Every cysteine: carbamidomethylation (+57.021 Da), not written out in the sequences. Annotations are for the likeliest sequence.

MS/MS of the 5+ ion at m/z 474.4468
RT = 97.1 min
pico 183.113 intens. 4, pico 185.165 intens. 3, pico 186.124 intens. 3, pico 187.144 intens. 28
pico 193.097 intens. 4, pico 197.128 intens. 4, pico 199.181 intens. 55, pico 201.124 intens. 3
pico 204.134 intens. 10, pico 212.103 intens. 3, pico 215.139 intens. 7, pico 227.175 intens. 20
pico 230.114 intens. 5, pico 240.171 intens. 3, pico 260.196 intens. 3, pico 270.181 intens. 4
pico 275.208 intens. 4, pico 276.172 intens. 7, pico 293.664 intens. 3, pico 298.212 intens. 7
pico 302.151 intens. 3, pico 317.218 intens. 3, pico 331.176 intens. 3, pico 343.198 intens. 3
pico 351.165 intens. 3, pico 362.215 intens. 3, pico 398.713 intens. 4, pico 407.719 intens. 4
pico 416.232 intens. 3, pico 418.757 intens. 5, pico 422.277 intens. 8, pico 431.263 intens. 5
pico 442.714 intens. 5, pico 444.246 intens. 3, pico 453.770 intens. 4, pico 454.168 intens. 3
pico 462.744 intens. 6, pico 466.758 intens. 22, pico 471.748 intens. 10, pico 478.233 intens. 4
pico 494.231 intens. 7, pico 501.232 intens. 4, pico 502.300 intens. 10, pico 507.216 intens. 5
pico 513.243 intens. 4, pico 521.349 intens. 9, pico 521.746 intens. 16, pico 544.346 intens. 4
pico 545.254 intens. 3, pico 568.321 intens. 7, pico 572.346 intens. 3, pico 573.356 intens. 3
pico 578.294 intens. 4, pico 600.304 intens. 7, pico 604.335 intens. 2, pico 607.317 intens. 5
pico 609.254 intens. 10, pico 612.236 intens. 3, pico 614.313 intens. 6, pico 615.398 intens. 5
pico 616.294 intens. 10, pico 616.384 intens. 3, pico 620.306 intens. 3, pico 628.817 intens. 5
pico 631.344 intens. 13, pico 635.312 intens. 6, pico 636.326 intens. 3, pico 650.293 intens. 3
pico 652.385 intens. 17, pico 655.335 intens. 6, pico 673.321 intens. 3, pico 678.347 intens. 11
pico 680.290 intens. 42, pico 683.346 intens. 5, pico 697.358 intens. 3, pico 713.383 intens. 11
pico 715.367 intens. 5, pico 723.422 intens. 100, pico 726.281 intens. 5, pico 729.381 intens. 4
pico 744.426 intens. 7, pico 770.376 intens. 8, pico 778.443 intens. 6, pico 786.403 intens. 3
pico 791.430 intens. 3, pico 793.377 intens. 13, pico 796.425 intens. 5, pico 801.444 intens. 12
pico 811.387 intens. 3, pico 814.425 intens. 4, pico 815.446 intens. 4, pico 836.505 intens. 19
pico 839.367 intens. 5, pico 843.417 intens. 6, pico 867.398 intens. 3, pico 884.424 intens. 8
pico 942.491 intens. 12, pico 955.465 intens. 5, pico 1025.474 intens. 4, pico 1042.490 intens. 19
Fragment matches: a3 (186.124) | y2 (204.134) | y3 (317.218) | internal ITQ (343.198) | b8-18^2 (398.713) | b8^2 (407.719) | y4 (431.263) | y8^2 (442.714) | internal NSDH (454.168) | b9-18^2 (462.744) | b9^2 (471.748) | y9^2 (478.233) | y10-17^2 (513.243) | y10^2 (521.746) | y5 (568.321) | y11^2 (578.294) | b6 (600.304) | b12^2 (607.317) | y12-17^2 (620.306) | y12^2 (628.817) | y13-18^2 (655.335) | y6 (683.346) | b7 (713.383) | y7 (770.376) | b8-18 (796.425) | b8 (814.425) | y8-17 (867.398) | y8 (884.424) | b9 (942.491) | y9 (955.465) | y10-17 (1025.474) | y10 (1042.490)
Peptide candidates:
  VGGKEEITQVATISANSDHNIGK 99%
Modifications: none | Elemental formula: C99H166N30O37 | Theoretical neutral mass: 2367.2030 Da | Matched intensity: 25% | Bond coverage: 15 of 22 | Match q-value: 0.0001
Further peaks fit a co-eluting peptide: LLAMVFKK, 2+, precursor 475.30. Ions: b2 (227.175) | y2 (275.208) | b3 (298.212) | y3 (422.277) | y5 (652.385) | y6 (723.422) | y7 (836.505)

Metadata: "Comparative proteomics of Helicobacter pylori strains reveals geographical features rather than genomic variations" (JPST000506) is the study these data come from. Sample conditions: organism: Helicobacter pylori. Protease: trypsin.